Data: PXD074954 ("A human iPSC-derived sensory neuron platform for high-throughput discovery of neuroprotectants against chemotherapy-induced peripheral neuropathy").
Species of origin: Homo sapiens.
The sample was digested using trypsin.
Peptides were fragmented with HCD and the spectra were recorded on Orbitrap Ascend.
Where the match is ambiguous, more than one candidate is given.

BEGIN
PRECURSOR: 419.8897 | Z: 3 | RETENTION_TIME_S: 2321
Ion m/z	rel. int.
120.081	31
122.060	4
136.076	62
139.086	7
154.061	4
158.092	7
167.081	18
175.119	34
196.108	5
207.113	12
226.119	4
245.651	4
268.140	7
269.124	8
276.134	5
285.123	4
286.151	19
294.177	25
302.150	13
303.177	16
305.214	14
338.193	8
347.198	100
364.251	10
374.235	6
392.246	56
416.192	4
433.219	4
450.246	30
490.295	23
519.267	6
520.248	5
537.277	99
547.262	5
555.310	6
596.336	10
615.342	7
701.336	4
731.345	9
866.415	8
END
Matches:
1. [+304.2071]-SYS[-18.0106]PSFQR (85%)
PTMs: a TMTpro tag on the N-terminus and dehydration on S3; Calculated mass: 1256.6474 Da; Backbone bonds with an ion: 6 of 7; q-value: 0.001; Source protein: Rho GTPase-activating protein 23 (ARHGAP23, Q9P227); Location: 421-428; Taxon: Homo sapiens; Order not shown by the fragments: S3-P4
Identified fragments: y1 at 175.119, y2 at 303.177, y3 at 450.246, y4 at 537.277, y7 at 866.415, b1 at 392.246, b2 at 555.310, y1-NH3 at 158.092, y2-NH3 at 286.151, y3-NH3 at 433.219, y4-H2O at 519.267, y4-NH3 at 520.248, a1 at 364.251, a3 at 596.336, int. S[-18.0106]P-CO at 139.086, int. S[-18.0106]P at 167.081, int. FQ at 276.134, immonium F at 120.081, immonium Y at 136.076, cleaved tag at 305.214